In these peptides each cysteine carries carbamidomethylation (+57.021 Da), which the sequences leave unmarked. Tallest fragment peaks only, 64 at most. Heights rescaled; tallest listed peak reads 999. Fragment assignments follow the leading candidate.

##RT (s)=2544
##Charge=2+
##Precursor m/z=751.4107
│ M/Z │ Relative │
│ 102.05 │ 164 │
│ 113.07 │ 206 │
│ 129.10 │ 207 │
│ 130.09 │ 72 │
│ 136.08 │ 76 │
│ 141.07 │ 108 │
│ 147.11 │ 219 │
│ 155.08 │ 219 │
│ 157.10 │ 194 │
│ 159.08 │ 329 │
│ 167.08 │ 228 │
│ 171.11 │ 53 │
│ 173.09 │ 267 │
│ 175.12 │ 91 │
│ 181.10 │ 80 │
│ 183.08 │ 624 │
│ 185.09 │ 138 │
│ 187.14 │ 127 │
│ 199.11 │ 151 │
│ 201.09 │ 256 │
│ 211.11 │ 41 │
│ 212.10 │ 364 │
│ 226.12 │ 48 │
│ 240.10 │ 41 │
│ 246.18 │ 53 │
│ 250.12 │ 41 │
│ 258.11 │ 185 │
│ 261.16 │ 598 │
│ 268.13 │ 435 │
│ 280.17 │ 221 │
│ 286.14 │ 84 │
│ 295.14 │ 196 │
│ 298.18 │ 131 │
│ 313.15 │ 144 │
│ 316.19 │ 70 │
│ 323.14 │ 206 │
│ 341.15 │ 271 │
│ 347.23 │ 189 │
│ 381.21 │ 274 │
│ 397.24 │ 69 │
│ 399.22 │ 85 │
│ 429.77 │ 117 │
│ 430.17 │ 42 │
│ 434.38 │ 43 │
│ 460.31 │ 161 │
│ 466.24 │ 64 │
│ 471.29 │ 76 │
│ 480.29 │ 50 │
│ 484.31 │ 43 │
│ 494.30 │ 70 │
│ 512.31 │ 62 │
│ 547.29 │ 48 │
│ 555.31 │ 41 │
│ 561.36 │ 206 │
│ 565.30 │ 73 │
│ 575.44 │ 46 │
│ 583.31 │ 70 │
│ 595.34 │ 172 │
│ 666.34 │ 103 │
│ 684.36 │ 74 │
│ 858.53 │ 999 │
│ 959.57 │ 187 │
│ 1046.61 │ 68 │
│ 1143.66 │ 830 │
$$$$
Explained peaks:
mz,ion
147.11,y1
246.18,y2
347.23,y3
460.31,y4
561.36,y5
858.53,y8
429.77,y8++
959.57,y9
480.29,y9++
1046.61,y10
1143.66,y11
201.09,b2
258.11,b3
129.10,y1-H2O
130.09,y1-NH3
471.29,y9-H2O++
183.08,b2-H2O
240.10,b3-H2O
341.15,b4-H2O
102.05,a1
173.09,a2
141.07,internal GT-H2O
157.10,internal PS-CO
159.08,internal GT
167.08,internal PS-H2O
171.11,internal TP-CO
181.10,internal TP-H2O
185.09,internal PS
199.11,internal TP
268.13,internal TPS-H2O
280.17,internal PTV-H2O
286.14,internal TPS
298.18,internal PTV
316.19,internal TIT
399.22,internal TPTV
512.31,internal PTVTI
Candidate: EAGTPSTPTVTITVK
Match confidence: 99%
Other candidates: -
Mods: none

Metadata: Recorded for this sample: material: cell pellet. Cleavage enzyme: trypsin. Which instrument? Q Exactive.